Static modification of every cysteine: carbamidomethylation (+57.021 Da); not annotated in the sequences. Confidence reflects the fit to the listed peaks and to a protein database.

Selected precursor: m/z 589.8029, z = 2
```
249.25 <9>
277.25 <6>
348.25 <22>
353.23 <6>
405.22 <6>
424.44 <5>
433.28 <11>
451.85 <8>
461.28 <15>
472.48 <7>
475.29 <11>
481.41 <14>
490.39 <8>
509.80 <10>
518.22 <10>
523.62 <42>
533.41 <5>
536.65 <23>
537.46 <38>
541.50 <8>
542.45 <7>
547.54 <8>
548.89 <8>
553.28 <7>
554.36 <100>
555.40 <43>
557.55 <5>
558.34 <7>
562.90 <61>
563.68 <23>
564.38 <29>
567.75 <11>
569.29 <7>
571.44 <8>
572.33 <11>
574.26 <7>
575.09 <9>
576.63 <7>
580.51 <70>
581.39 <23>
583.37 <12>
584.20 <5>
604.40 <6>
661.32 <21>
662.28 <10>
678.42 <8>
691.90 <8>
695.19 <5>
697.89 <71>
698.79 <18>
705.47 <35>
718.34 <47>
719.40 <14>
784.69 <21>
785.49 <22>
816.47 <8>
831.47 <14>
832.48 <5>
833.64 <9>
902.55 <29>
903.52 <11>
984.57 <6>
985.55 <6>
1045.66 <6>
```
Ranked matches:
* IYAIGGPCTAR	firm, 99%
Mods: only the fixed ones; Chemical formula: C51H83N15O15S; Intensity explained: 29%; Bonds covered: 7 of 10; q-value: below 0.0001; Measured neutral mass: 1177.591 Da; Stretches of unproven order: P7-C8, T9-R11
Annotated peaks:
```
249.25 <9> = a2
277.25 <6> = b2
348.25 <22> = b3
353.23 <6> = none
405.22 <6> = none
424.44 <5> = none
433.28 <11> = a4
451.85 <8> = y9^2
461.28 <15> = b4
472.48 <7> = none
475.29 <11> = none
481.41 <14> = none
490.39 <8> = none
509.80 <10> = none
518.22 <10> = b5
523.62 <42> = none
533.41 <5> = y10^2
536.65 <23> = none
537.46 <38> = none
541.50 <8> = none
542.45 <7> = none
547.54 <8> = none
548.89 <8> = none
553.28 <7> = none
554.36 <100> = none
555.40 <43> = none
557.55 <5> = none
558.34 <7> = b6-NH3
562.90 <61> = none
563.68 <23> = none
564.38 <29> = none
567.75 <11> = none
569.29 <7> = none
571.44 <8> = none
572.33 <11> = none
574.26 <7> = none
575.09 <9> = none
576.63 <7> = none
580.51 <70> = precursor-H2O^2
581.39 <23> = none
583.37 <12> = none
584.20 <5> = none
604.40 <6> = y5
661.32 <21> = y6
662.28 <10> = y6 13C
678.42 <8> = none
691.90 <8> = none
695.19 <5> = none
697.89 <71> = none
698.79 <18> = none
705.47 <35> = none
718.34 <47> = y7
719.40 <14> = y7 13C
784.69 <21> = none
785.49 <22> = none
816.47 <8> = none
831.47 <14> = y8
832.48 <5> = b8
833.64 <9> = none
902.55 <29> = y9
903.52 <11> = y9 13C
984.57 <6> = none
985.55 <6> = none
1045.66 <6> = none
```

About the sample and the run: Derived from Eubacterium limosum. The sample: strain: ATCC 8486; material: cells; medium: defined medium with 50 mM proline betaine; treatment: growth substrate proline betaine. The digesting enzyme was trypsin. The instrument in this experiment was Orbitrap Fusion. Expect fragment mass errors of up to 0.5 m/z.